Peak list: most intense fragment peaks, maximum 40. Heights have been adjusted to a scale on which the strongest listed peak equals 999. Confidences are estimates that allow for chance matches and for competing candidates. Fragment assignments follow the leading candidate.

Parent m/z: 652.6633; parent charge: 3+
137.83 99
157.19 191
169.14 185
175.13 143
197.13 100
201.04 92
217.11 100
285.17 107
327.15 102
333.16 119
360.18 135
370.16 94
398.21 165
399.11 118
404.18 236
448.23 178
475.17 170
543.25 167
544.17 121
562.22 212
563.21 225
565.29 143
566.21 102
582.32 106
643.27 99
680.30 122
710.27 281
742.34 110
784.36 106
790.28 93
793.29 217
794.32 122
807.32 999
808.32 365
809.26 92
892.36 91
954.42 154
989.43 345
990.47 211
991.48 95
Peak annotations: [(333.16, "y3 +SVK"), (448.23, "y4 +D"), (563.21, "y5 +D"), (710.27, "y6 +F"), (807.32, "y7 +P"), (404.18, "y7^2"), (954.42, "y8 +F"), (398.21, "b5"), (582.32, "b7 +LA"), (784.36, "b9 +SD"), (790.28, "y7-NH3"), (370.16, "a5"), (808.32, "y7+i")]
Putative peptide: AIGGVLASDAFFPFDDSVK [high, 99%]
Mods: none; Precursor error: +0.2 ppm; Bond coverage: 9 of 18; Observed mass: 1954.968 Da

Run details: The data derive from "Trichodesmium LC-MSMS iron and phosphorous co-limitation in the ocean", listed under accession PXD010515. Species of origin: Trichodesmium erythraeum IMS101. Experimental condition: strain: IMS101. Protein digestion was performed with trypsin. What were the spectra measured on? Orbitrap Fusion. Expect fragment mass errors of up to 0.5 m/z.